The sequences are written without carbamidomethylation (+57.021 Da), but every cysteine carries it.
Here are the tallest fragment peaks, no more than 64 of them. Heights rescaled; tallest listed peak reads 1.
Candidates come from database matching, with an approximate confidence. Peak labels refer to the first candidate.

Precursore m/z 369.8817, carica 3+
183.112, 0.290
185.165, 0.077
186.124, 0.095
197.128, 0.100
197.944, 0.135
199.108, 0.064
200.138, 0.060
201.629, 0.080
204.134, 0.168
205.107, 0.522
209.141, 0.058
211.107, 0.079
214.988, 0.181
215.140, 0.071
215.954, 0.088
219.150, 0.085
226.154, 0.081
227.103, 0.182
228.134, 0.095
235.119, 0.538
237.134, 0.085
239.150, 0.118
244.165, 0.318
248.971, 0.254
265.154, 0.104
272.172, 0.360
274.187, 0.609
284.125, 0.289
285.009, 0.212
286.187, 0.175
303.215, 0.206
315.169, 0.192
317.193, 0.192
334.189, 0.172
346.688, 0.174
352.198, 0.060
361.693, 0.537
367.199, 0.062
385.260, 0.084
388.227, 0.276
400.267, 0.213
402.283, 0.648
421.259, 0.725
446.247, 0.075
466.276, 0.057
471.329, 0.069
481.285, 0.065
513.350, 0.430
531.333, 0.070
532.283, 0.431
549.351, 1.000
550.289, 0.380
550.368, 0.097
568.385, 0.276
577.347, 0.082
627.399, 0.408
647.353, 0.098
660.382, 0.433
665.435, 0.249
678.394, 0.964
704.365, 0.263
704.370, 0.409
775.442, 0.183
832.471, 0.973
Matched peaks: 303.215 [y(2)], 402.283 [y(3)], 549.351 [y(4)], 678.394 [y(5)], 775.442 [y(6)], 388.227 [y(6)^2+], 832.471 [y(7)], 286.187 [y(2)-17], 385.260 [y(3)-17], 660.382 [y(5)-18], 284.125 [GPE internal]
Plausible peptides:
1. FKGPEFVRK - very strong, 99%
PTMs: none
Elemental formula: C53H82N14O12
Calculated mass: 1106.6237 Da
Cleavages seen: 6 of 8
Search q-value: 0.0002
Protein: Serrate RNA effector molecule homolog (SRRT, Q9BXP5)
Position in protein: 722-730
Species: Homo sapiens

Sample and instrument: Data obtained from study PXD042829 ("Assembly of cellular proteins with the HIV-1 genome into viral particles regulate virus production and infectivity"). Sample from Homo sapiens. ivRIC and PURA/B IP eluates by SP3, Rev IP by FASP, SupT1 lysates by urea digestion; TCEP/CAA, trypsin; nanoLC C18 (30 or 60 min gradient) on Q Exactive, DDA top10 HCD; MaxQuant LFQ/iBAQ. Experimental condition: strain: SupT1; material: Flag immunoprecipitate from cell lysate. Digest: trypsin. Instrument | Q Exactive. Multiply charged fragments may be listed at their singly charged m/z, since the data were charge-deconvoluted.